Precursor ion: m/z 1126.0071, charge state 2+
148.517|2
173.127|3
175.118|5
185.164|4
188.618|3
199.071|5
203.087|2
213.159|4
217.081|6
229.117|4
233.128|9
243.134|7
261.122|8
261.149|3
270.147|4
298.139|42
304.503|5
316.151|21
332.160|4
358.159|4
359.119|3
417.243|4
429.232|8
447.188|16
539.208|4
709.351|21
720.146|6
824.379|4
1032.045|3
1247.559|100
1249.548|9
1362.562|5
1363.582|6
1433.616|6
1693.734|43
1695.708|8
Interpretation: DTVLEPYADPYYDYEIER
Probability: 99%
Elemental formula: C103H143N21O36 | Monoisotopic mass: 2250.0005 Da | Error: -0.4 ppm | Share of listed intensity explained: 84% | Bond coverage: 11 of 17 | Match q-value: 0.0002 | Protein's organism: Homo sapiens | Neutral mass: 2250.000 Da | Order taken from the database: D1-T2, P6-Y7, P10-Y12, Y14-E15, I16-E17
Fragment ions: y1 (175.118), int(VL-CO) (185.164), b2-H2O (199.071), int(VL) (213.159), b2 (217.081), int(PY-CO) (233.128), int(LE) (243.134), int(PY) (261.122), b3-H2O (298.139), b3 (316.151), int(PYA) (332.160), y3 (417.243), b4 (429.232), int(PYAD) (447.188), int(DPYY) (539.208), y5 (709.351), y6 (824.379), y9 (1247.559), y10 (1362.562), y11 (1433.616), y13 (1693.734)

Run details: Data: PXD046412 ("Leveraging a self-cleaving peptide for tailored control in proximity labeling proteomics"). Sample species: Homo sapiens. Conditions of this sample: material: cells; extract: streptavidin pull-down of biotinylated proteins. Peptides were generated by digestion with trypsin. Spectra were acquired on Q Exactive HF. The peak lists were processed by MaxQuant, which moves fragments of known charge to their 1+ m/z.